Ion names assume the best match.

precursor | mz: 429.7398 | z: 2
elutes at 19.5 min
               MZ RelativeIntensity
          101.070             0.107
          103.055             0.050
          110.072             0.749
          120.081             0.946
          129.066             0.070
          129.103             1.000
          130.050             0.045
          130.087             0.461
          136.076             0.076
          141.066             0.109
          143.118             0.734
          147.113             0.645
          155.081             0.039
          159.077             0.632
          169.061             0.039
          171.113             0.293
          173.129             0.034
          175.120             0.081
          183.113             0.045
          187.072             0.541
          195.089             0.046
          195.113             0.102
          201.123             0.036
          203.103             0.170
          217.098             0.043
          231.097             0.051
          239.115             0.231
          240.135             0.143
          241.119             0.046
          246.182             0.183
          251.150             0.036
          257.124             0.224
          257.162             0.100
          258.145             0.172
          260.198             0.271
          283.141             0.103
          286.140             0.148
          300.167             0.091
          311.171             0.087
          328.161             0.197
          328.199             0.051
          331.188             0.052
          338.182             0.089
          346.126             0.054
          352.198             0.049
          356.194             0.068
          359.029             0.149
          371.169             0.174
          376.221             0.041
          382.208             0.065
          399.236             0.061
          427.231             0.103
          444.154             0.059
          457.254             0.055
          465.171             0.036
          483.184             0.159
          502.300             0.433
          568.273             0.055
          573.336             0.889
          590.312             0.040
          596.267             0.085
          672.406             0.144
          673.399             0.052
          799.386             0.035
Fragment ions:
* 147.113 = y1 +K
* 246.182 = y2 +V
* 502.300 = y6
* 573.336 = y7 +A
* 672.406 = y8 +V
* 187.072 = b2 +DA
* 286.140 = b3 +V
* 129.103 = y1-H2O
* 130.087 = y1-NH3
* 169.061 = b2-H2O
* 159.077 = a2
* 258.145 = a3
* 257.124 = int AAGG
Best hit: DAVAAGGAVK, 99%
PTMs: none
Intensity explained: 45%
Bond coverage: 5 of 9
Protein match: Aspartate--tRNA(Asp/Asn) ligase (aspS, A0AA87TEY6)
Position in protein: 317-326
Order not shown by the fragments: D1-A2, A5-A8

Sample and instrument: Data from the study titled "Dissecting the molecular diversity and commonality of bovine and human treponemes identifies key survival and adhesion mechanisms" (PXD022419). Conditions of this sample: material: cell pellet. Digestion was done with trypsin. Spectrometer: Q Exactive.